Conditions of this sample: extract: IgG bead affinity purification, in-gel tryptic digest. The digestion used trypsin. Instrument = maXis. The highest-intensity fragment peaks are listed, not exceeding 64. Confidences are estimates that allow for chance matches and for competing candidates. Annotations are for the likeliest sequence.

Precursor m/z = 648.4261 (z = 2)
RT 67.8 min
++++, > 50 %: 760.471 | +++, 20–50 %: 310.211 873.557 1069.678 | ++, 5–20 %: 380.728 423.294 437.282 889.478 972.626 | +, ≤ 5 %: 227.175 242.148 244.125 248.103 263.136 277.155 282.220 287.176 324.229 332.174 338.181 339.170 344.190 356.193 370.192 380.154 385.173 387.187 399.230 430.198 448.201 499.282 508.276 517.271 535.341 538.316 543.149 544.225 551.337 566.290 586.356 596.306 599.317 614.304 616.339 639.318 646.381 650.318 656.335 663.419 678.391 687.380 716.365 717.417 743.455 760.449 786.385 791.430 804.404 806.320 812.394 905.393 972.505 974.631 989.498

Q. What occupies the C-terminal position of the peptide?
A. Arginine (R).

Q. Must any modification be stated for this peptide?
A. No, there is none to report.

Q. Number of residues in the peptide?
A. Residue count: 11.

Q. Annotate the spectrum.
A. 338.181 is y2 +YR, 663.419 is y5 +LVL, 760.471 is y6 +P, 873.557 is y7 +I, 437.282 is y7 2+, 972.626 is y8 +V, 1069.678 is y9 +P, 535.341 is y9 2+, 227.175 is b2 +LL, 324.229 is b3 +P, 423.294 is b4 +V, 277.155 is internal LY, 310.211 is internal LPV, 586.356 is internal PLVLY

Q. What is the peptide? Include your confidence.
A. LLPVIPLVLYR (0.99)
Looks chimeric with: AENSDLNSLITTAVAAAER, 3+, precursor 649.33. Ions: 517.271 is y5, 616.339 is y6, 687.380 is y7, 889.478 is y9